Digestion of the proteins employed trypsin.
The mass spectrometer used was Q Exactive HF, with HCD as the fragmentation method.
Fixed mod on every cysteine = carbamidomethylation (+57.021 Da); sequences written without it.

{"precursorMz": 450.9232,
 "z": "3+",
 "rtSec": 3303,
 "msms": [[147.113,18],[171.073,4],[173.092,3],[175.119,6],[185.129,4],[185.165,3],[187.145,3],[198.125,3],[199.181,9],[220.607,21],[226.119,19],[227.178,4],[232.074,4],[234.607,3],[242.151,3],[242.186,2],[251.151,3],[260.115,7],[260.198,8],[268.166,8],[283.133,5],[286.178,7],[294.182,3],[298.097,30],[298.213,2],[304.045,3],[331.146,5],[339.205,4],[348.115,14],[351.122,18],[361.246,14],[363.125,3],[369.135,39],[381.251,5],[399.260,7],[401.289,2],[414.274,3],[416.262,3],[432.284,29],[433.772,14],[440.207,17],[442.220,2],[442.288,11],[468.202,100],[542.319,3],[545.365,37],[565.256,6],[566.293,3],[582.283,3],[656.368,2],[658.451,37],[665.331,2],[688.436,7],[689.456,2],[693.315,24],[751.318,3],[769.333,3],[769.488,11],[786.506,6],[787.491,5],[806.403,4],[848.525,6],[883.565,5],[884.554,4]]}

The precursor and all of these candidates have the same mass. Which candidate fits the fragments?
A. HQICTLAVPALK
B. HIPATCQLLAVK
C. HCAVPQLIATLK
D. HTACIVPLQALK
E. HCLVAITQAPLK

Option C.

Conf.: 99%
Interpreted peaks: 468.202 -> b4 | 369.135 -> b3 | 658.451 -> y6 | 545.365 -> y5 | 298.097 -> b2 | 432.284 -> y4 | 693.315 -> b6 | 226.119 -> PQ internal | 147.113 -> y1 | 351.122 -> b3-H2O | 440.207 -> a4 | 433.772 -> y8-NH3^2 | 361.246 -> y3 | 769.488 -> y7-NH3 | 442.288 -> y8^2 | 199.181 -> LI-CO internal | 268.166 -> AVP internal | 260.198 -> y2 | 399.260 -> LIAT internal | 286.178 -> IAT internal | 786.506 -> y7 | 565.256 -> b5 | 283.133 -> b5^2 | 883.565 -> y8 | 331.146 -> CAV internal | 227.178 -> LI internal | 806.403 -> b7 | 232.074 -> CA internal | 185.129 -> IA internal | 339.205 -> PQL internal | 414.274 -> y4-H2O | 198.125 -> PQ-CO internal | 234.607 -> b4^2 | 242.151 -> QL internal | 173.092 -> AT internal | 242.186 -> y2-H2O | 298.213 -> LIA internal